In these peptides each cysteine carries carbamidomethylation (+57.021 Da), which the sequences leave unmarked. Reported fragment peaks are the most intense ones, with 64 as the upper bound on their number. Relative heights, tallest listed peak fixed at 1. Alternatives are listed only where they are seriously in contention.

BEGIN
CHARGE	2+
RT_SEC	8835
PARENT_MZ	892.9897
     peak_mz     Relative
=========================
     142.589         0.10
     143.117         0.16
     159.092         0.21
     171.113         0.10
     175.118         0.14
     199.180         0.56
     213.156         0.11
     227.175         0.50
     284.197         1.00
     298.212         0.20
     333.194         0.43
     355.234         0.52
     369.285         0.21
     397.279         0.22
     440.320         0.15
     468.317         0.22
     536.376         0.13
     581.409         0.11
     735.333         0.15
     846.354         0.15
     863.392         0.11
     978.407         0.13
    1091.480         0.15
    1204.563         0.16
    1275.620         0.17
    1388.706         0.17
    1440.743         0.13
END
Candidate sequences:
  ILGILALIDQGETDWK - confident, 99%
Modifications: none
Chemical formula: C82H133N19O25
Monoisotopic mass: 1783.9720 Da
Error: -4.0 ppm
Bond coverage: 10 of 15
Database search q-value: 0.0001
From protein: inorganic diphosphatase (PPA2, A0ABI7ZF46)
Location: 194-209
Species: Felis catus
Observed mass: 1783.965 Da
Ion assignments: 333.194 y2 +WK; 735.333 y6; 863.392 y7 +Q; 978.407 y8 +D; 1091.480 y9 +I; 1204.563 y10 +L; 1275.620 y11 +A; 1388.706 y12 +L; 227.175 b2 +IL; 284.197 b3 +G; 397.279 b4 +I; 581.409 b6 +LA; 846.354 y7-NH3; 199.180 a2; 369.285 a4; 143.117 int. LG-CO; 171.113 int. LG; 298.212 int. ILA; 355.234 int. GILA; 159.092 imm. W

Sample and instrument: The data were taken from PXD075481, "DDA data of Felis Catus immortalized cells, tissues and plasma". Sample organism: Felis catus. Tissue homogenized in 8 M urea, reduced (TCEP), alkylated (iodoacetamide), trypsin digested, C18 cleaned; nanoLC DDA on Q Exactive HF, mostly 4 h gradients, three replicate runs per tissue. Experimental condition: material: brain tissue; health: healthy. The protease used was trypsin. The mass spectrometer used was Q Exactive HF, with HCD as the fragmentation method.